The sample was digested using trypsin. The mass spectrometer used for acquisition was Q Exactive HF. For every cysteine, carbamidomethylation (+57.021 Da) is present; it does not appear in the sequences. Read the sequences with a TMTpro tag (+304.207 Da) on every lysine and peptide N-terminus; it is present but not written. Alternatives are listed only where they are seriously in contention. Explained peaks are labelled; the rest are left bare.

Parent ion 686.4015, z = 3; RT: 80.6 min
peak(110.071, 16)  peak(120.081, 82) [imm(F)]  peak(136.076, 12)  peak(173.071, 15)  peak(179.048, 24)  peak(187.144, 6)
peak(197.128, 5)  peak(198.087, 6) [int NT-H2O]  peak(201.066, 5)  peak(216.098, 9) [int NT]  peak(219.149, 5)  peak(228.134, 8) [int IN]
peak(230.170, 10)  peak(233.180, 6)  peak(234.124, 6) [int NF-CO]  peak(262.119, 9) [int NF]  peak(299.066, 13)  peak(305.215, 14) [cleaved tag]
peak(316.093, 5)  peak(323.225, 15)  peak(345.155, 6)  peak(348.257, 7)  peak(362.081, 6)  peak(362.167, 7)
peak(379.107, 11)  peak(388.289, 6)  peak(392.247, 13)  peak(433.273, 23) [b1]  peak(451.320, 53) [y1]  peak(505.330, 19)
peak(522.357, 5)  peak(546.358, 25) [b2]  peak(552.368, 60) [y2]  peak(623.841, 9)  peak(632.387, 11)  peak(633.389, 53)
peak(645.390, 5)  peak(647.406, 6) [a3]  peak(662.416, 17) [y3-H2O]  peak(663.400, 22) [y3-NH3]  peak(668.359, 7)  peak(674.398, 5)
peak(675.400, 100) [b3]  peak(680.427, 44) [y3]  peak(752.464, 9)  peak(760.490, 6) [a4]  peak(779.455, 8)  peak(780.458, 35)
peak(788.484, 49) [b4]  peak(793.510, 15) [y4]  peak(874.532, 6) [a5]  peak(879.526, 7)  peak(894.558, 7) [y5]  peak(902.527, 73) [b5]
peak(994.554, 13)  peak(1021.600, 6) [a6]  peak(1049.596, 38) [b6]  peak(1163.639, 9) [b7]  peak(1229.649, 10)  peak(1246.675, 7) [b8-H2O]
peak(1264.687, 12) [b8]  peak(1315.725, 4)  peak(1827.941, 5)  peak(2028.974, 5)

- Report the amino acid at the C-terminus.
  Lysine, symbol K.

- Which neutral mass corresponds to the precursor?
  2056.183 Da, obtained as 3 × (m/z − 1.00728).

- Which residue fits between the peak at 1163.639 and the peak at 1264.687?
  Subtraction gives 101.048, which matches the residue mass of threonine (T) (101.048).

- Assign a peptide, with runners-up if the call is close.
  * QLEINFNTLQTK	secure, 99%

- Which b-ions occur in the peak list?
  b1, b2, b3, b4, b5, b6, b7 and b8.

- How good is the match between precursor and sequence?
  Taking 686.4011 as the calculated m/z, the error equals +0.6 ppm.

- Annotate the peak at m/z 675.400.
  m/z 675.400 is labelled b3, which refers to the first 3 residues (QLE), charge 1+.